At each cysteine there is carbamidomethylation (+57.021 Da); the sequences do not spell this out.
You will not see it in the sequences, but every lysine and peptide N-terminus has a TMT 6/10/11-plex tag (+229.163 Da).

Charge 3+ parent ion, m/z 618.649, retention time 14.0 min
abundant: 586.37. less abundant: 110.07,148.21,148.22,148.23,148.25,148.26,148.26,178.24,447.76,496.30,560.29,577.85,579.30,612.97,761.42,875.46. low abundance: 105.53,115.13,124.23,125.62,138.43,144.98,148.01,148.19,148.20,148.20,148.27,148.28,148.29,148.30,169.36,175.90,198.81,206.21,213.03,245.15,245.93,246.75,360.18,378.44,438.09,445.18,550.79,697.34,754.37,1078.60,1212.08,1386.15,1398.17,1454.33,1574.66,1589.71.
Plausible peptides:
- DTNHGPQNHQAHLR (90%)
PTMs: only the fixed ones
Source protein: 10-formyltetrahydrofolate dehydrogenase (ALDH1L1, A0ABI7XFW3)
Residues: 743-756
Neutral mass: 1852.925 Da
Residues whose order the peaks leave open: D1-N3, P6-Q7, H9-Q10, A11-R14
Fragment matches: 875.46: y7, 761.42: y6, 560.29: b3, 612.97: parent-17^3, 110.07: Imm-H, 579.30: y10^2, 496.30: y4, 697.34: b4, 754.37: b5, 550.79: y9^2

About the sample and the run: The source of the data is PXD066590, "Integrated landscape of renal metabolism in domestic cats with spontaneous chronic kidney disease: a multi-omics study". The sample material stems from Felis catus. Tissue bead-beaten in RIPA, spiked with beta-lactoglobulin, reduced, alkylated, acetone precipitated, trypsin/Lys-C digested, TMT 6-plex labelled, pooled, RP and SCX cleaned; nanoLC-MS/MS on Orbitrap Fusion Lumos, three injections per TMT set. Sample details: material: kidney medulla. Digest: trypsin. Instrument = Orbitrap Fusion Lumos.